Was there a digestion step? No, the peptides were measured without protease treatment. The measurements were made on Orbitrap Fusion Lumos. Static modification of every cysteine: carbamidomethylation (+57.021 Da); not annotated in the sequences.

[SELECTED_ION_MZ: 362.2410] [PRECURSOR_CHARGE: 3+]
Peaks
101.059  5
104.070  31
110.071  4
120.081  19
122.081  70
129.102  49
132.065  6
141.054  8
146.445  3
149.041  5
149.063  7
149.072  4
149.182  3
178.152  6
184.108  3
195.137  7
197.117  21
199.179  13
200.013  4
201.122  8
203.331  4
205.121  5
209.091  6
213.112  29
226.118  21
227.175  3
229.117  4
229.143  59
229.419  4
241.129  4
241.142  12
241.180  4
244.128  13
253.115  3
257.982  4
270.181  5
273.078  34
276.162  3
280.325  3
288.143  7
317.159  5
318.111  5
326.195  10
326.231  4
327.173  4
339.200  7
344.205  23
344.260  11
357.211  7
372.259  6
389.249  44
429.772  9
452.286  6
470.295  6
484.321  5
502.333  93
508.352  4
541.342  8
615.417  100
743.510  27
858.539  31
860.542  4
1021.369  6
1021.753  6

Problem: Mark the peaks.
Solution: 389.249 y(3) | 502.333 y(4) | 615.417 y(5) | 743.510 y(6) | 372.259 y(6)++ | 858.539 y(7) | 429.772 y(7)++ | 227.175 b(2) | 470.295 b(4) | 484.321 y(4)-H2O | 452.286 b(4)-H2O | 199.179 a(2) | 357.211 int LDK

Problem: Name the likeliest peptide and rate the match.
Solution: LLDKLLTRL
Chance of being right: 99%
Could also be: nothing close